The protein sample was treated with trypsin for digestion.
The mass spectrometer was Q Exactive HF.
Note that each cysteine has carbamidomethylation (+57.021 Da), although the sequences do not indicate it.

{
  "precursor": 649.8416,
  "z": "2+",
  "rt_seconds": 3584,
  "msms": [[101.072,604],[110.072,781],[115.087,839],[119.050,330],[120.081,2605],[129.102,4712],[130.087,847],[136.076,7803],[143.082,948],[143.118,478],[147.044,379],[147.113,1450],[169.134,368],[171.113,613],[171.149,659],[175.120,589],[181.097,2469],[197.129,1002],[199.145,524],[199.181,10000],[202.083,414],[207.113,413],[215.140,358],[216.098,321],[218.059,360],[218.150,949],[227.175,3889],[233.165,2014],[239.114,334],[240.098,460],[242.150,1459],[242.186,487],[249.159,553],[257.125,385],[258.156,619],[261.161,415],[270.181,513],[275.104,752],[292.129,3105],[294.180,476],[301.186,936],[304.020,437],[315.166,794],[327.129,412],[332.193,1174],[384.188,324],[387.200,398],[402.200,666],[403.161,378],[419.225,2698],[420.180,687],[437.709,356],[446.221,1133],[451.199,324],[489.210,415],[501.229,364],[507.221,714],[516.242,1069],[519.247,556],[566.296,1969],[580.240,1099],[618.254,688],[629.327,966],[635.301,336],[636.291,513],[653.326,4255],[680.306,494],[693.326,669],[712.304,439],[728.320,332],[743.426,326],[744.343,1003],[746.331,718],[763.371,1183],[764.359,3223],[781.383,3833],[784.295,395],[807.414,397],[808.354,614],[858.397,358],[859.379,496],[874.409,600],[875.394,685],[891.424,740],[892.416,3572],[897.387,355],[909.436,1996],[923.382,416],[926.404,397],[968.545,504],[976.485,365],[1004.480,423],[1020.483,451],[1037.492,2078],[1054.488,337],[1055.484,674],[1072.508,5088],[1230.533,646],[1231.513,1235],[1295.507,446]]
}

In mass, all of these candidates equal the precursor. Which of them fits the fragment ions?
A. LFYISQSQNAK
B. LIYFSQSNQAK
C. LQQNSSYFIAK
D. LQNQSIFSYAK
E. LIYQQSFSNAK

E, LIYQQSFSNAK. A count of matched b and y ions gives 4 for A, 5 for B, 3 for C, 3 for D and 10 for E.

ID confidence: confident
Fragment matches: 101.072: immonium Q | 120.081: immonium F | 129.102: y1-H2O | 130.087: y1-NH3 | 136.076: immonium Y | 147.113: y1 | 199.181: a2 | 202.083: int(SN) | 216.098: int(QS) | 218.150: y2 | 227.175: b2 | 257.125: int(QQ) | 292.129: int(YQ) | 315.166: y3-NH3 | 332.193: y3 | 402.200: y4-NH3 | 419.225: y4 | 446.221: y8-H2O++ | 507.221: int(YQQS) | 566.296: y5 | 629.327: b5-NH3 | 653.326: y6 | 763.371: y7-H2O | 764.359: y7-NH3 | 781.383: y7 | 891.424: y8-H2O | 892.416: y8-NH3 | 909.436: y8 | 1054.488: y9-H2O | 1055.484: y9-NH3 | 1072.508: y9
Another precursor seems to contribute: AAVVALKGEADNDIEEM(ox)R [z=3] - 143.082: b2 | 175.120: y1 | 242.150: b3 | 451.199: y3 | 580.240: y4 | 693.326: y5 | 808.354: y6